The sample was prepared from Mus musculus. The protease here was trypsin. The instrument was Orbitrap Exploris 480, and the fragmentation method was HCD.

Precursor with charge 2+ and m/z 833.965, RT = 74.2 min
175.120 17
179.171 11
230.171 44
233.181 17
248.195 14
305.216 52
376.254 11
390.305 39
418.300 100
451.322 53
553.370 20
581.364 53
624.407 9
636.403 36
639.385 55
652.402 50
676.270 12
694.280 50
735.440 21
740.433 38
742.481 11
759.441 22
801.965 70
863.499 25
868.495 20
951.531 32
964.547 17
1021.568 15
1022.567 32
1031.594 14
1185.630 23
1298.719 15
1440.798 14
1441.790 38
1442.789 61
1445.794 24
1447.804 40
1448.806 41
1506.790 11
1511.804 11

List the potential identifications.
[+304.2071]-LYAM[+15.9949]QTGMK[+304.2071] - almost certain, 99%

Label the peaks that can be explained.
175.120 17 none
179.171 11 none
230.171 44 none
233.181 17 none
248.195 14 none
305.216 52 cleaved tag
376.254 11 none
390.305 39 a1
418.300 100 b1
451.322 53 y1
553.370 20 a2
581.364 53 b2
624.407 9 a3
636.403 36 none
639.385 55 y3
652.402 50 b3
676.270 12 none
694.280 50 none
735.440 21 b4-CH4SO
740.433 38 y4
742.481 11 none
759.441 22 none
801.965 70 parent-CH4SO(2+)
863.499 25 b5-CH4SO
868.495 20 y5
951.531 32 y6-CH4SO
964.547 17 b6-CH4SO
1021.568 15 b7-CH4SO
1022.567 32 y7-CH4SO
1031.594 14 none
1185.630 23 y8-CH4SO
1298.719 15 none
1440.798 14 none
1441.790 38 none
1442.789 61 none
1445.794 24 none
1447.804 40 none
1448.806 41 none
1506.790 11 none
1511.804 11 none

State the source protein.
Vacuolar protein sorting-associated protein VTA1 homolog (Vta1, Q9CR26), residues 40 to 48.